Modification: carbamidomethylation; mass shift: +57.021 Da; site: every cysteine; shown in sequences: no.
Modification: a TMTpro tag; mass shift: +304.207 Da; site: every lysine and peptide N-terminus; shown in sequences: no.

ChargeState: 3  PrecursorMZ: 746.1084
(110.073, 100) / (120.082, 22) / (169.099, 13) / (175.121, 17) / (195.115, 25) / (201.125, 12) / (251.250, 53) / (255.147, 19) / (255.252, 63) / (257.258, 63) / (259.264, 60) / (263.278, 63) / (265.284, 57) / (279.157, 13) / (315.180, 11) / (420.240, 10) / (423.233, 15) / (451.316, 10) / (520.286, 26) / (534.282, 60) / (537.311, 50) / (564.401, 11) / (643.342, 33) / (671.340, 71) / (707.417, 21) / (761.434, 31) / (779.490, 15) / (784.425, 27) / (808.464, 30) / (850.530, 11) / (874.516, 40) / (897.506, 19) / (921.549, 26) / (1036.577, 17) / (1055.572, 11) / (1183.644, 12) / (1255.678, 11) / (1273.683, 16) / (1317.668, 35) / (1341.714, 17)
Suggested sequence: VIEDLPSNTLASGALK 0.90
Modifications: only the fixed ones
Explained intensity: 12%
Cleavages seen: 7 of 15
Order not shown by the fragments: V1-D4, P6-T9, S12-A14
Annotated peaks:
(110.073, 100) = n/a / (120.082, 22) = n/a / (169.099, 13) = n/a / (175.121, 17) = n/a / (195.115, 25) = n/a / (201.125, 12) = n/a / (251.250, 53) = n/a / (255.147, 19) = n/a / (255.252, 63) = n/a / (257.258, 63) = n/a / (259.264, 60) = n/a / (263.278, 63) = n/a / (265.284, 57) = n/a / (279.157, 13) = n/a / (315.180, 11) = n/a / (420.240, 10) = n/a / (423.233, 15) = n/a / (451.316, 10) = y1 / (520.286, 26) = n/a / (534.282, 60) = n/a / (537.311, 50) = n/a / (564.401, 11) = y2 / (643.342, 33) = n/a / (671.340, 71) = n/a / (707.417, 21) = n/a / (761.434, 31) = b4 / (779.490, 15) = y5 / (784.425, 27) = n/a / (808.464, 30) = n/a / (850.530, 11) = y6 / (874.516, 40) = b5 / (897.506, 19) = n/a / (921.549, 26) = n/a / (1036.577, 17) = n/a / (1055.572, 11) = n/a / (1183.644, 12) = n/a / (1255.678, 11) = b9-H2O / (1273.683, 16) = b9 / (1317.668, 35) = n/a / (1341.714, 17) = n/a
Another precursor seems to contribute: DNHLLGTFDLTGIPPAPR [z=3] - 534.282 b2 | 537.311 y5 | 671.340 b3 | 707.417 y7 | 784.425 b4 | 808.464 y8 | 897.506 b5 | 921.549 y9 | 1036.577 y10 | 1055.572 b7 | 1183.644 y11 | 1317.668 b9 | 1341.714 y13

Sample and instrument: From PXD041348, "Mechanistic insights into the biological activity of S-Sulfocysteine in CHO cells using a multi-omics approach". organism=Cricetulus griseus. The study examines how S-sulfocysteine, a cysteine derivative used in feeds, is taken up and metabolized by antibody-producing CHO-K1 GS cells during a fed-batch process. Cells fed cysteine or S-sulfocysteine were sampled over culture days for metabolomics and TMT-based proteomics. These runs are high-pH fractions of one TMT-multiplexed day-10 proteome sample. Sample details: run type: fraction series; strain: CHO-K1 GS; material: cells; extract: tryptic peptides, high pH reversed-phase fraction; fraction: fraction 3. The digestion used trypsin. Spectrometer: timsTOF Pro.